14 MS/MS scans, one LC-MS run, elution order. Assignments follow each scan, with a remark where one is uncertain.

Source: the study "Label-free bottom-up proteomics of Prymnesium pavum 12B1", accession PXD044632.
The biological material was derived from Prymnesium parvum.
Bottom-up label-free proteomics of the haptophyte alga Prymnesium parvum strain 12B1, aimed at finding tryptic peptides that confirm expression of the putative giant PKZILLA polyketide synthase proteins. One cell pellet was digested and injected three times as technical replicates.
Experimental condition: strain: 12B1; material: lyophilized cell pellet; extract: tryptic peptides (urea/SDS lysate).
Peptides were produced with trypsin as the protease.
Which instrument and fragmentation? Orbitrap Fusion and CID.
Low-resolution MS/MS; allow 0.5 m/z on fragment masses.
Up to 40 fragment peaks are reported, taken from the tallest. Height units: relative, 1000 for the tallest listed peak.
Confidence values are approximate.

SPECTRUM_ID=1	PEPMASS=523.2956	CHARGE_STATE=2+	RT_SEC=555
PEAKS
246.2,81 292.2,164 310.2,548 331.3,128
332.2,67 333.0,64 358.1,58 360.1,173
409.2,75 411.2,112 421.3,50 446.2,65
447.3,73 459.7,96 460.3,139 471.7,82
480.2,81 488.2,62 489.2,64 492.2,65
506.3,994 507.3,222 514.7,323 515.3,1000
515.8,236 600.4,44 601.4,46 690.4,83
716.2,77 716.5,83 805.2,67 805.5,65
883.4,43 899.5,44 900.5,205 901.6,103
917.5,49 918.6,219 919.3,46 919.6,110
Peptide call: KLDKDDAIK
Match probability: 0.90
Could also be: n/a
Fragment annotation:
331.3 y(3)
446.2 y(4)
917.5 y(8)
459.7 y(8)^2+
600.4 b(5)
900.5 y(8)-17
514.7 p-18^2+
901.6 y(8)-17 13C

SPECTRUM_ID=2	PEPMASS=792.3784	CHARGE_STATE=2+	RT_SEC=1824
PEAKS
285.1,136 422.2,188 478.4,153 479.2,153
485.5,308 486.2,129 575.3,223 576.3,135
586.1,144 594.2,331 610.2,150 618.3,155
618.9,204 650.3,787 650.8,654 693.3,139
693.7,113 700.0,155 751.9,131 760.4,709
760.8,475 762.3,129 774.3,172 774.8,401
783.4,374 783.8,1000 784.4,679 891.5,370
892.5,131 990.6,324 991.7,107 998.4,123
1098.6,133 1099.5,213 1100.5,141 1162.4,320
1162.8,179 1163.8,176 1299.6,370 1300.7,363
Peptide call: NAVHGDVSAM[Oxidation]TPGGVR
Match probability: 0.99
Could also be: n/a
Fragment annotation:
485.5 y(5)
891.5 y(9)
990.6 y(10)
1162.4 y(12)
1299.6 y(13)
650.3 y(13)^2+
700.0 y(14)^2+
285.1 b(3)
422.2 b(4)
479.2 b(5)
594.2 b(6)
693.3 b(7)
998.4 b(10)
1099.5 b(11)
762.3 b(8)-18
783.8 p-18^2+
892.5 y(9) 13C
991.7 y(10) 13C
1100.5 b(11) 13C
1300.7 y(13) 13C

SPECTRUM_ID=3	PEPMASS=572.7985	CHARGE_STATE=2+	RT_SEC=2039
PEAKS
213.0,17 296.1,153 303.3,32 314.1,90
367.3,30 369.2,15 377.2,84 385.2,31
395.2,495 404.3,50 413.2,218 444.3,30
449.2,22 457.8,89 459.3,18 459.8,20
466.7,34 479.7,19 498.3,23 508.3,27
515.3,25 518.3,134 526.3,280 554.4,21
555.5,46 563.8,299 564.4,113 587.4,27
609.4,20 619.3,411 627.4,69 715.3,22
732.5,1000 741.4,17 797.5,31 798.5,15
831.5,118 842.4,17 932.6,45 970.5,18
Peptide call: DPTVITNTQR
Match probability: 0.99
Could also be: n/a
Fragment annotation:
303.3 y(2)
404.3 y(3)
518.3 y(4)
619.3 y(5)
732.5 y(6)
831.5 y(7)
932.6 y(8)
466.7 y(8)^2+
515.3 y(9)^2+
314.1 b(3)
413.2 b(4)
526.3 b(5)
627.4 b(6)
741.4 b(7)
842.4 b(8)
970.5 b(9)
457.8 y(8)-18^2+
296.1 b(3)-18
395.2 b(4)-18
508.3 b(5)-18
609.4 b(6)-18
385.2 a(4)
498.3 a(5)
563.8 p-18^2+

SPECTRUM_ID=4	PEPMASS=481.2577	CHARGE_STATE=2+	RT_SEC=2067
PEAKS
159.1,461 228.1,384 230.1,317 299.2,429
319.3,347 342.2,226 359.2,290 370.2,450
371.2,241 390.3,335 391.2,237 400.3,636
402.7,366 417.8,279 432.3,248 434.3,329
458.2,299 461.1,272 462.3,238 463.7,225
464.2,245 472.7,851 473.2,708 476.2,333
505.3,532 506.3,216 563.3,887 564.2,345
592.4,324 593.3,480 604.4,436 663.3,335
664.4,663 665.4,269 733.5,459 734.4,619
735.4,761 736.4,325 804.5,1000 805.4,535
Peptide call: AGVAAMAAATK
Match probability: 0.99
Could also be: n/a
Fragment annotation:
319.3 y(3)
390.3 y(4)
592.4 y(6)
663.3 y(7)
734.4 y(8)
228.1 b(3)
299.2 b(4)
370.2 b(5)
342.2 a(5)

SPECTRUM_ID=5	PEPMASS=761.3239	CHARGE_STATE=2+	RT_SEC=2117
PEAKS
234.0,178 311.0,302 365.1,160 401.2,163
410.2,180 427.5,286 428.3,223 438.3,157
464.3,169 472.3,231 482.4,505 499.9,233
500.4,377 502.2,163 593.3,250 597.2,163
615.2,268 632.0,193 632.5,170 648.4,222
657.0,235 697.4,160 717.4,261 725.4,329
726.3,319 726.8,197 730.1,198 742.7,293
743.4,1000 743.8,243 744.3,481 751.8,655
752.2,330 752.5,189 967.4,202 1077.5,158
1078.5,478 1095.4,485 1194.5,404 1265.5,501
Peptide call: ANAAVQDDC[Carbamidomethyl]DDLSK
Match probability: 0.90
Could also be: n/a
Fragment annotation:
234.0 y(2)
967.4 y(8)
1095.4 y(9)
1194.5 y(10)
1265.5 y(11)
410.2 b(5)-17
751.8 p-18^2+

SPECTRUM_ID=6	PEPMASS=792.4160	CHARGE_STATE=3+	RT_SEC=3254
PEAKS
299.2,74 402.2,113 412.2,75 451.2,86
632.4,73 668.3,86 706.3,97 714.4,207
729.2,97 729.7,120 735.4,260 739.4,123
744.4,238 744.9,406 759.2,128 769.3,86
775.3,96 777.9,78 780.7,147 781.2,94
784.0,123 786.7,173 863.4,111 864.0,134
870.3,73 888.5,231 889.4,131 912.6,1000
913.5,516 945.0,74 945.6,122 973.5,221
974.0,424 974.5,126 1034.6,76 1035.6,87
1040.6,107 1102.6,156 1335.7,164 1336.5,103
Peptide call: TASGIGYHTPGPPVKPTPTNLNR
Match probability: 0.90
Could also be: n/a
Fragment annotation:
714.4 y(6)
912.6 y(8)
1040.6 y(9)
744.4 y(14)^2+
864.0 y(16)^2+
945.0 y(17)^2+
973.5 y(18)^2+
706.3 y(20)^3+
759.2 y(22)^3+
888.5 b(9)
1335.7 b(14)
668.3 b(14)^2+
780.7 b(16)^2+
299.2 b(4)-18
412.2 b(5)-18
632.4 b(7)-18
769.3 b(8)-18
870.3 b(9)-18
402.2 y(3) or a(5)
735.4 y(21)^3+ or y(14)-18^2+
889.4 b(9) 13C
913.5 y(8) 13C
1336.5 b(14) 13C

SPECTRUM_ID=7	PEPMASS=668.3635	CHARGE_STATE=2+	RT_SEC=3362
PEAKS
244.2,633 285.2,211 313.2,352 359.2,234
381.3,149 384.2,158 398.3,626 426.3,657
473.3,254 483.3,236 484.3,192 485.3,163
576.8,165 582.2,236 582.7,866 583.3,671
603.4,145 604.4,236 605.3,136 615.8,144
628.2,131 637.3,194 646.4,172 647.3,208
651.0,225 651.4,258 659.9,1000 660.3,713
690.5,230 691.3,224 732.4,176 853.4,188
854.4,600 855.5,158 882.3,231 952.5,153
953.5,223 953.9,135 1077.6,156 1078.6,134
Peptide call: LAAGAVYSGGTQLK
Match probability: 0.90
Could also be: n/a
Fragment annotation:
603.4 y(6)
690.5 y(7)
853.4 y(8)
952.5 y(9)
313.2 b(4)
384.2 b(5)
483.3 b(6)
646.4 b(7)
628.2 b(7)-18
285.2 a(4)
660.3 p-17^2+

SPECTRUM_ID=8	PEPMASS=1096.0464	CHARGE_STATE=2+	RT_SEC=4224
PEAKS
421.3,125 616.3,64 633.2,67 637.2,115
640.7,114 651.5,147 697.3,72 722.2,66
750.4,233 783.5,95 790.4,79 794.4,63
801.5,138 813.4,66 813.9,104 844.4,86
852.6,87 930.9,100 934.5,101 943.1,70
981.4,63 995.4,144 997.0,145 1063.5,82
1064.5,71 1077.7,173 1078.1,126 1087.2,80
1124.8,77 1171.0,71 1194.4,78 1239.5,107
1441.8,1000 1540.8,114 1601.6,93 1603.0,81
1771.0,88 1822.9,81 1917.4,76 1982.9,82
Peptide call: HALVDDVPSSTQATELSAPPR
Match probability: 0.90
Could also be: n/a
Fragment annotation:
1441.8 y(14)
1540.8 y(15)
1771.0 y(17)
1982.9 y(19)
421.3 b(4)
651.5 b(6)
750.4 b(7)
934.5 b(9)
1822.9 b(18)
633.2 b(6)-18
722.2 a(7)
1087.2 p-18^2+

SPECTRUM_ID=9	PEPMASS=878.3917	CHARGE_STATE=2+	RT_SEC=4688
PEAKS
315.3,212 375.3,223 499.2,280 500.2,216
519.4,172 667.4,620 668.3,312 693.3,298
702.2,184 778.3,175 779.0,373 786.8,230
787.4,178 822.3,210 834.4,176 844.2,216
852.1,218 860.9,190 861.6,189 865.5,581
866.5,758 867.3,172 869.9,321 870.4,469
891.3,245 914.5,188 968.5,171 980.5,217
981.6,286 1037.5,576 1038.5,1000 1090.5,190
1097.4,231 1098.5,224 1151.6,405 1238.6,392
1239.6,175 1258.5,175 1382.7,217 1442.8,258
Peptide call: AIC[Carbamidomethyl]ADKEFEMWGNGK
Match probability: 0.90
Could also be: n/a
Fragment annotation:
375.3 y(4)
968.5 y(8)
1097.4 y(9)
786.8 y(13)^2+
870.4 p-17^2+

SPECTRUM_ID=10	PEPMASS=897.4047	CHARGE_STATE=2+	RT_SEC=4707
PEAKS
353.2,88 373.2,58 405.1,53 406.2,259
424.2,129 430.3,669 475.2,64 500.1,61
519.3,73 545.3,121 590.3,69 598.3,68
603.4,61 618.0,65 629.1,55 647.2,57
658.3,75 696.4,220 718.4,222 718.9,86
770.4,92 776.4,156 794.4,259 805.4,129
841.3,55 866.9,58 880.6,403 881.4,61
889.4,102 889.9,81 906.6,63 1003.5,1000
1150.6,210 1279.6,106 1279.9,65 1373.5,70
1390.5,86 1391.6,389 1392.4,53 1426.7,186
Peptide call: VSFAPADAMDADGAASAAR
Match probability: 0.90
Could also be: n/a
Fragment annotation:
475.2 y(5)
603.4 y(7)
718.4 y(8)
405.1 b(4)
1390.5 b(15)
545.3 a(6)

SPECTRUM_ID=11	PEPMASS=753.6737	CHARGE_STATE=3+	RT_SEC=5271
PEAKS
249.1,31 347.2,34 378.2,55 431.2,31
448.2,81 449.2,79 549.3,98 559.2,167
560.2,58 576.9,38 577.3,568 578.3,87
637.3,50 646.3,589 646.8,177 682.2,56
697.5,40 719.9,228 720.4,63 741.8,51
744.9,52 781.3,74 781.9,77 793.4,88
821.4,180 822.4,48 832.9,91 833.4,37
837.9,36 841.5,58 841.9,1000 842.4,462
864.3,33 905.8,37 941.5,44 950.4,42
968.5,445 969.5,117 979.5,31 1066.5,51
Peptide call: TFEAQPFFPQSDADETTTAR
Match probability: 0.99
Could also be: n/a
Fragment annotation:
347.2 y(3)
448.2 y(4)
549.3 y(5)
864.3 y(8)
979.5 y(9)
1066.5 y(10)
646.3 y(12)^2+
719.9 y(13)^2+
841.9 y(15)^2+
905.8 y(16)^2+
941.5 y(17)^2+
249.1 b(2)
378.2 b(3)
577.3 b(5)
821.4 b(7)
968.5 b(8)
637.3 y(12)-18^2+
832.9 y(15)-18^2+
559.2 b(5)-18
950.4 b(8)-18
578.3 b(5) 13C
822.4 b(7) 13C
969.5 b(8) 13C

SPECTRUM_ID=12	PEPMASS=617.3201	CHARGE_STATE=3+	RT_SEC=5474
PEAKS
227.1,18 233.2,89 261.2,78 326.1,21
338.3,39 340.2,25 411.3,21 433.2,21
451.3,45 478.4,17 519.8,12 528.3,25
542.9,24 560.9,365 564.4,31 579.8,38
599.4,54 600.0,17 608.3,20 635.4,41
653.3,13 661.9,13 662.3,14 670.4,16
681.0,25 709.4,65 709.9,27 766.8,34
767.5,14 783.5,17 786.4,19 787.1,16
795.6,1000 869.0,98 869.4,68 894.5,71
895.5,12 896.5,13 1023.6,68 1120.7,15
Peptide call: IFGDGYLESALRPAANR
Match probability: 0.99
Could also be: n/a
Fragment annotation:
528.3 y(5)
542.9 y(10)^2+
599.4 y(11)^2+
681.0 y(12)^2+
709.4 y(13)^2+
795.6 y(15)^2+
869.0 y(16)^2+
579.8 y(16)^3+
261.2 b(2)
433.2 b(4)
653.3 b(6)
895.5 b(8)
635.4 b(6)-18
233.2 a(2)

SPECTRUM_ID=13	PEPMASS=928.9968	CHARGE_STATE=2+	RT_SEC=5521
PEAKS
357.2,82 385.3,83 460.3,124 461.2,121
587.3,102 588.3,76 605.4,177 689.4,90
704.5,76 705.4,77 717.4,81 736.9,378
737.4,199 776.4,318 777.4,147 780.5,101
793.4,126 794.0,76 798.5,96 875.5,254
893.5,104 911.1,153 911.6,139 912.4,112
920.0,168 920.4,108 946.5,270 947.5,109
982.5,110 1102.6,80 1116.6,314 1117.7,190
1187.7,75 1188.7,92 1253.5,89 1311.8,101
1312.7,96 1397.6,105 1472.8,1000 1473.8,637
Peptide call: ASLLPSTAGLAVSEVNAEK
Match probability: 0.99
Could also be: n/a
Fragment annotation:
461.2 y(4)
689.4 y(6)
776.4 y(7)
875.5 y(8)
946.5 y(9)
1116.6 y(11)
1187.7 y(12)
1472.8 y(15)
736.9 y(15)^2+
793.4 y(16)^2+
385.3 b(4)
798.5 b(9)
911.6 b(10)
982.5 b(11)
780.5 b(9)-18
357.2 a(4)
893.5 b(10)-18 or y(18)^2+
920.0 p-18^2+
777.4 y(7) 13C
947.5 y(9) 13C
1117.7 y(11) 13C
1473.8 y(15) 13C

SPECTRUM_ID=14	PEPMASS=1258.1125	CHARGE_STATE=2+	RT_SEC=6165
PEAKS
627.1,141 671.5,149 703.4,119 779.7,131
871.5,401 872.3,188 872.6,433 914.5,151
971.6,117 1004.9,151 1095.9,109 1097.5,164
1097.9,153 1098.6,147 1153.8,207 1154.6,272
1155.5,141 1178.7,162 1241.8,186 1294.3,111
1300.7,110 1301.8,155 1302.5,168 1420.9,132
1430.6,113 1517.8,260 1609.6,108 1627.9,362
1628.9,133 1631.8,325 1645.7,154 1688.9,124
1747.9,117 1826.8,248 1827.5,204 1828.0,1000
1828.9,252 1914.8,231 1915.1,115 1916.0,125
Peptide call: VAGNFLSPVNSQFGPTC[Carbamidomethyl]YSLASAK
Match probability: 0.60
Could also be: another sequence or form - 0.40
Fragment annotation:
1097.5 y(10)
1154.6 y(11)
1301.8 y(12)
1826.8 y(17)
671.5 b(7)-18
971.6 a(10)
1155.5 y(11) 13C